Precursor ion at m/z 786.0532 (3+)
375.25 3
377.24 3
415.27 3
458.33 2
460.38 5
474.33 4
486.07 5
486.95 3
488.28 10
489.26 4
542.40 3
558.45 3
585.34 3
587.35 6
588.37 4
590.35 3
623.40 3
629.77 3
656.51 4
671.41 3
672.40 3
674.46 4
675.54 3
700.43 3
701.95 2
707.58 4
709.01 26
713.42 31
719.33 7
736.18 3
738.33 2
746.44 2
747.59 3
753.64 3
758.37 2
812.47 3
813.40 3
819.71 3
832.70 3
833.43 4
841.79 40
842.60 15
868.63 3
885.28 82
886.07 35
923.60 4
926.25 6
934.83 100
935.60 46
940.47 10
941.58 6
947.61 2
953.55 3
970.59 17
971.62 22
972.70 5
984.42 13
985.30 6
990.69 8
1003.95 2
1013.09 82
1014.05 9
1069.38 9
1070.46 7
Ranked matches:
#1 IMGLPSNVQPDQEDIENVTTR - 0.90
Precursor mass error: +0.1 ppm | Intensity explained: 16% | Bonds covered: 7 of 20 | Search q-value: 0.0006 | From protein: Uncharacterized protein (TCDM_14147, V5AVE3) | Neutral mass: 2355.138 Da
Ion assignments: 377.24 is y3 +TTR, 590.35 is y5 +NV, 719.33 is y6 +E, 709.01 is y12(2+), 971.62 is y17(2+), 415.27 is b4, 713.42 is b7 +PSN, 812.47 is b8 +V, 940.47 is b9 +Q, 941.58 is b9 isotope

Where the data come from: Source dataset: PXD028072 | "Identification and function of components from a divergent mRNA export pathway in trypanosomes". Sample source (organism): Trypanosoma cruzi Dm28c. Sample conditions: strain: Dm28c; genotype: wild type. The protease here was trypsin. Acquisition was done on LTQ Orbitrap XL ETD. Fragment tolerance: 0.5 m/z.